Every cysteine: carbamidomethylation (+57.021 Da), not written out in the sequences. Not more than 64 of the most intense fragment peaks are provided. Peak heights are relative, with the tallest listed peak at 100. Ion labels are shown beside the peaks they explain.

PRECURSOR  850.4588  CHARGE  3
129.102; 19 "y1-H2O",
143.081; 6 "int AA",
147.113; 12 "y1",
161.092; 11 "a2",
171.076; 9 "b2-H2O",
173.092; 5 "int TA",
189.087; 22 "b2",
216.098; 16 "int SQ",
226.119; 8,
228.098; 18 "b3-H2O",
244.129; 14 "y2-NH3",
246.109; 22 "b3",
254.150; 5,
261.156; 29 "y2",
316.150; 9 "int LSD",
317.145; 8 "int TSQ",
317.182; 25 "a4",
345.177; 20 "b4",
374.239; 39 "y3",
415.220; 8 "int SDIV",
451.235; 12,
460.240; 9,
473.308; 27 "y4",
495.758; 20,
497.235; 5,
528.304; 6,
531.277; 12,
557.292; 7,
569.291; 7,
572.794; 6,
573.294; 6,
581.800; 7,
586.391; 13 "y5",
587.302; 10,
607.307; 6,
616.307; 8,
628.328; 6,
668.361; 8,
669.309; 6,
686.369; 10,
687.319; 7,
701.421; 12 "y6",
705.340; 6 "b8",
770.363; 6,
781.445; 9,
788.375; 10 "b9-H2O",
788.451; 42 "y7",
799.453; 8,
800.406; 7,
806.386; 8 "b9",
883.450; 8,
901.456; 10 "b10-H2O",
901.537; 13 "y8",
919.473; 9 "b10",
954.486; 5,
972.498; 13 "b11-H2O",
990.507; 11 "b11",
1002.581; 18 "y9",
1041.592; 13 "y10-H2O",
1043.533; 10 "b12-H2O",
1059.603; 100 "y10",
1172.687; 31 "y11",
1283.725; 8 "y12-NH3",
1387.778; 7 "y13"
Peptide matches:
  TSGVSTTATLAATSQIGTLSDIVLNK: 99%
PTMs: none | Molecular formula: C108H189N29O41 | Calculated monoisotopic mass: 2548.3596 Da | Mass error: -2.0 ppm | Explained intensity: 75% | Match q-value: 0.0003 | Neutral mass: 2548.355 Da

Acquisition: Proteolytic enzyme: trypsin. Acquisition: HCD on Orbitrap Exploris 480.